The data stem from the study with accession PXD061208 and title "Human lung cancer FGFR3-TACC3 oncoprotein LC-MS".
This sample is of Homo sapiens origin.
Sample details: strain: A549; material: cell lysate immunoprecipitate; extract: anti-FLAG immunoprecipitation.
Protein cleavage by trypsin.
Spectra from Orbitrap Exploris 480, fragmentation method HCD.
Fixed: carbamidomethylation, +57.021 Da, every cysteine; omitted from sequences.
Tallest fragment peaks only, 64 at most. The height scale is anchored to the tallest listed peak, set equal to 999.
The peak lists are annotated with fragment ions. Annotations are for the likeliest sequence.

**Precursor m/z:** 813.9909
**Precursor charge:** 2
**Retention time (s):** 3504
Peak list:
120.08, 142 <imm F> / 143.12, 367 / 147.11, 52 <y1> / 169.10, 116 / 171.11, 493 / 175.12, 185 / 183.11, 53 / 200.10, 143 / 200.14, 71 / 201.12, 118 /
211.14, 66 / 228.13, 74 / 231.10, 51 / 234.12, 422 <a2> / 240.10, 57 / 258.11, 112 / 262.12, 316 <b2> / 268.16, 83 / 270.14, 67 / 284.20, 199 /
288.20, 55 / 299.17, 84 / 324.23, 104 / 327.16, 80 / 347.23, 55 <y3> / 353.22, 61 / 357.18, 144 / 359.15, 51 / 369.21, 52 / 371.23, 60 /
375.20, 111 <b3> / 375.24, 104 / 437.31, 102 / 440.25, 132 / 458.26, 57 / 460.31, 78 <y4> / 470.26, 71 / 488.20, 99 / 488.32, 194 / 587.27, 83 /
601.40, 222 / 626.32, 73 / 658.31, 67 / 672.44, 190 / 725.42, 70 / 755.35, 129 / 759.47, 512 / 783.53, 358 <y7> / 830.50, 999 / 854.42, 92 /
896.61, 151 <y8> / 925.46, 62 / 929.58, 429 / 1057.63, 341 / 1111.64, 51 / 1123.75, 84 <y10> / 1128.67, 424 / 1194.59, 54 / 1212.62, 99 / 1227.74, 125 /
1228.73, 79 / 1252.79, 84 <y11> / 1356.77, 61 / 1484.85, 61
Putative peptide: NFIENIIPIIISLK
Estimated probability: 99%
Next best: n/a
Modifications: none; Formula: C78H131N17O20; Monoisotopic mass: 1625.9756 Da; Precursor mass error: -5.1 ppm; Matched intensity: 19%; Organism: Homo sapiens; Measured neutral mass: 1625.967 Da